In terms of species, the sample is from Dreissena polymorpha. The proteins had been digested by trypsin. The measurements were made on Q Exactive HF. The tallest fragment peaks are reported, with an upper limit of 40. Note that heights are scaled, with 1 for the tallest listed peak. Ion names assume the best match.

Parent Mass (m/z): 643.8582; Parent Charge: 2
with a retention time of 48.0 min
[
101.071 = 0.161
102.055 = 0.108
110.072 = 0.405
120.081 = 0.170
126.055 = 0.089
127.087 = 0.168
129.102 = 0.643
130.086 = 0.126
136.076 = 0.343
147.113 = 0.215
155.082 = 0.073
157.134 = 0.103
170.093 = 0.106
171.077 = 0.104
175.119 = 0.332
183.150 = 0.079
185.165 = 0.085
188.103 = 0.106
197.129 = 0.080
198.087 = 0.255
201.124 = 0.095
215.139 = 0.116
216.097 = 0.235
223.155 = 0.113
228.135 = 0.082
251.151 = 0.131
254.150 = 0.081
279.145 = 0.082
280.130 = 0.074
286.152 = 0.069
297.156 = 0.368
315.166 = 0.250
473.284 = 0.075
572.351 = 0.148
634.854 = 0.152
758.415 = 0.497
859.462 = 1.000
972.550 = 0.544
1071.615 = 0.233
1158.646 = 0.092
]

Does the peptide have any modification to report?
Negative.

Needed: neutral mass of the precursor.
Computed: 1285.702 Da. Method: (m/z − 1.00728) × 2.

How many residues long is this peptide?
Residues: 12.

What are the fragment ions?
y1 +R	175.12
y4 +NIA	473.28
y5 +V	572.35
y7 +GE	758.42
y8 +T	859.46
y9 +I	972.55
y10 +V	1071.62
y11 +S	1158.65
b2 +QS	216.10
b3 +V	315.17
b2-H2O	198.09
b3-H2O	297.16
a1	101.07
a2	188.10
prec-H2O²⁺	634.85
internal-IT-H2O	197.13
internal-IT	215.14
internal-NI	228.14
imm. E	102.06

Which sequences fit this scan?
#1 QSVITGEVNIAR [0.99]

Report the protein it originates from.
Aminoacyl tRNA synthase complex-interacting multifunctional protein 2 (DPMN_160499, A0A9D4ERC1), residues 200 to 211.

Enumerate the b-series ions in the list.
b2 and b3.